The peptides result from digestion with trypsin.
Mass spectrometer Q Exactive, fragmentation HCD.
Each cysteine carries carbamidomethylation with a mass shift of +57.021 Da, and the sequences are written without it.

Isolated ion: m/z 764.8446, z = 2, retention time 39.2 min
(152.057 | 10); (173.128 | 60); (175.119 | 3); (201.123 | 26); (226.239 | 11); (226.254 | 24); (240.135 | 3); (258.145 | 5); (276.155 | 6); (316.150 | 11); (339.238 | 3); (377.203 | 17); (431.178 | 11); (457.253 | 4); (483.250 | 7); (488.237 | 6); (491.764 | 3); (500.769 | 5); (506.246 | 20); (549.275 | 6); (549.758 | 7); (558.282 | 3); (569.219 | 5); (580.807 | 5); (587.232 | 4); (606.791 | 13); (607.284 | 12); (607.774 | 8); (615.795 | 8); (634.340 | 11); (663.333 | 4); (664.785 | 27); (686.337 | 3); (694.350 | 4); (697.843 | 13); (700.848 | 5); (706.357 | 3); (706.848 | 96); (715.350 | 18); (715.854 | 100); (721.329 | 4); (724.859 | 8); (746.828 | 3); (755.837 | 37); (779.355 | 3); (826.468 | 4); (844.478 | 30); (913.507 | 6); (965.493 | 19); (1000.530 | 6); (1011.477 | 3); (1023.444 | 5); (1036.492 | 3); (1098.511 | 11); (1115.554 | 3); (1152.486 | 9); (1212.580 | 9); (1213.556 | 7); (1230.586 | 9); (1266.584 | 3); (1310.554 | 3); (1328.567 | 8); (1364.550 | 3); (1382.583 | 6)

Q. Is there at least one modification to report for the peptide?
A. Yes. To report: phosphorylation on S6.

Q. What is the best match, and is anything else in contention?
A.
1) SLDDSS[Phospho]PLKETEK: 99%

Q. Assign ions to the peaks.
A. a2 (173.13); b2 (201.12); y2-H2O (258.15); y2 (276.16); b3 (316.15); int. PLK (339.24); y3 (377.20); b4 (431.18); y8-H3PO4++ (457.25); y4-H2O (488.24); y9-H3PO4++ (500.77); y4 (506.25); y9++ (549.76); y10-H3PO4++ (558.28); b6-H3PO4 (587.23); y11-H3PO4++ (615.80); y5 (634.34); y11++ (664.79); precursor-H3PO4++ (715.85); y12++ (721.33); precursor-H2O++ (755.84); y7-H2O (826.47); y7 (844.48); y8-H3PO4 (913.51); y9-H3PO4 (1000.53); y8 (1011.48); b9 (1023.44); y9 (1098.51); y10-H3PO4 (1115.55); b10 (1152.49); y11-H3PO4 (1230.59); y11-H2O (1310.55); y11 (1328.57); b12-H2O (1364.55); b12 (1382.58)

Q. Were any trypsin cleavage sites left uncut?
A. The sequence shows 1: after K9.